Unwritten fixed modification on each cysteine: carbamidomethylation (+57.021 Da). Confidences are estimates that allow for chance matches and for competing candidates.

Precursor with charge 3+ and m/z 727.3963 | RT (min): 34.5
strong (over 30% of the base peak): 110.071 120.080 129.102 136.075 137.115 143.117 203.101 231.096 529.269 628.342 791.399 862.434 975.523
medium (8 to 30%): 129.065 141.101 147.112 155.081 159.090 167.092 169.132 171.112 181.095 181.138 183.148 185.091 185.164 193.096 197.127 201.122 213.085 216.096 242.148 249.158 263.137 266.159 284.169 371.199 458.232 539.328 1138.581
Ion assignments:
immonium H	110.071
y1-18	129.102
immonium Y	136.075
int. VA-28	143.117
y1	147.112
int. VA	171.112
a2	203.101
b2-18	213.085
int. NT	216.096
b2	231.096
int. IQ	242.148
int. YV	263.137
y2-18	266.159
y2	284.169
y3	371.199
y4	458.232
y5	529.269
y6	628.342
y7	791.399
y8	862.434
y9	975.523
y10	1138.581
Putative IDs:
1) TENTKKVIQYLAYVASSHK (secure, 99%)
Monoisotopic mass: 2179.1637 Da
Explained intensity: 66%
Backbone bonds with an ion: 11 of 18
Observed mass: 2179.167 Da
Stretches of unproven order: T1-E2, N3-Q9

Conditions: Sample from Homo sapiens. Method used for fragmentation: HCD.